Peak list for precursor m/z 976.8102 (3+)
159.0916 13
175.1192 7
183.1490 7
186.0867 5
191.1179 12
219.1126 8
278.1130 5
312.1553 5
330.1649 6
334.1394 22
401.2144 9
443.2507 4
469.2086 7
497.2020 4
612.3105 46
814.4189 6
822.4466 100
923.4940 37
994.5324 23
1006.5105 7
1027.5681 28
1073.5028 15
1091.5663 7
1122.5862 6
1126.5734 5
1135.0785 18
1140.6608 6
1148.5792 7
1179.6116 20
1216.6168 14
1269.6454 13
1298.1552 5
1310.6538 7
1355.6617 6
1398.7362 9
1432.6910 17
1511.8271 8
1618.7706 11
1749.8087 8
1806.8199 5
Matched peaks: 175.1192 -> y1 | 401.2144 -> y3 | 612.3105 -> y5 | 822.4466 -> y7 | 923.4940 -> y8 | 994.5324 -> y9 | 1122.5862 -> y10 | 1179.6116 -> y11 | 1310.6538 -> y12 | 1006.5105 -> y17(2+) | 1091.5663 -> y19(2+) | 1135.0785 -> y20(2+) | 1216.6168 -> y21(2+) | 1298.1552 -> y22(2+) | 1355.6617 -> y23(2+) | 219.1126 -> b2 | 334.1394 -> b3 | 497.2020 -> b4 | 1073.5028 -> b9 | 1432.6910 -> b12 | 1618.7706 -> b13 | 1749.8087 -> b14 | 1806.8199 -> b15 | 1126.5734 -> y20-17(2+) | 191.1179 -> a2 | 469.2086 -> a4 | 186.0867 -> GQ internal | 159.0916 -> imm W
Peptide matches:
1) AFDYYSAVRPVYWMGQATPIPNPER (prob. 0.99)
Elemental formula: C136H194N34O37S
Intensity explained: 81%
Cleavages seen: 17 of 24
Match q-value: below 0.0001
Species: Aquifex aeolicus
Neutral mass: 2927.409 Da
Order not shown by the fragments: A1-F2, A7-V8, P10-Y12, P19-I20, P21-N22, P23-E24

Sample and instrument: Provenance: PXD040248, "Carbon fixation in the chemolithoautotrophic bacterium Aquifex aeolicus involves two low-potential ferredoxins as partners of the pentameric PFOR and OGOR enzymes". Organism: Aquifex aeolicus. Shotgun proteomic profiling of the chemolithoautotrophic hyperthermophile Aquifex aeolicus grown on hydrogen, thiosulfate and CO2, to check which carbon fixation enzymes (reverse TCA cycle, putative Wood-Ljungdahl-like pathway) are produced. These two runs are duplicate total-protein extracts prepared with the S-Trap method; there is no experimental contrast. Sample conditions: strain: VF5; material: cells; medium: SME mineral medium with thiosulfate under H2/CO2; time: late exponential phase; extract: total protein extract (5% SDS), S-Trap digestion. The protein sample was treated with trypsin for digestion. Acquisition details: instrument Q Exactive, fragmentation HCD.